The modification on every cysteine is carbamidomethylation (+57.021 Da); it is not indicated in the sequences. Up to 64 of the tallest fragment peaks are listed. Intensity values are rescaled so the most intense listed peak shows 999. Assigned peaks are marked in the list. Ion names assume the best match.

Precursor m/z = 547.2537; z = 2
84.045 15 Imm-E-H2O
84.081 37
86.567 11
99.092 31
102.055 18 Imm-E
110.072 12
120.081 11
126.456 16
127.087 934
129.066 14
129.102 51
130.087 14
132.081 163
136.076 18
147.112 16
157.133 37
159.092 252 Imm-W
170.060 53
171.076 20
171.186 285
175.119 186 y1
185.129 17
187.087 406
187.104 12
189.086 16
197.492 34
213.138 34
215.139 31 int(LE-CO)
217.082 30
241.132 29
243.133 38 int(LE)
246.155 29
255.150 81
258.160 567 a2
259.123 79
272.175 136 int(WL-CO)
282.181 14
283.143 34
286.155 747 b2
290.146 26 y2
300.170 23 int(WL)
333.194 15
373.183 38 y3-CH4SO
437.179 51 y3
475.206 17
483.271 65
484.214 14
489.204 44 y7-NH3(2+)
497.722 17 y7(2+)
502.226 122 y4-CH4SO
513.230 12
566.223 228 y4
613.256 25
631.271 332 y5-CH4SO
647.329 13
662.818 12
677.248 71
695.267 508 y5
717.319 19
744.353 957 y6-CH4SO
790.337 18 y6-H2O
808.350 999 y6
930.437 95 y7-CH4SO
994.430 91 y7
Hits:
* VWLEEM(ox)DR, 99%
Modifications: oxidation on M6
Chemical formula: C47H72N12O16S
Monoisotopic mass: 1092.4910 Da
Mass error: +1.7 ppm
Source protein: Importin N-terminal domain-containing protein (SMACR_03371, A0A8S8ZXC8)
Order not shown by the fragments: none

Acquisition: In terms of species, the sample is from Sordaria macrospora. Sample conditions: strain: R19027 (wild type); genotype: wild type; genome: PRJNA391581; material: mycelium; time: 7 days; medium: BMM liquid medium; method: trypsin digestion, pH 8. The peptides result from digestion with trypsin.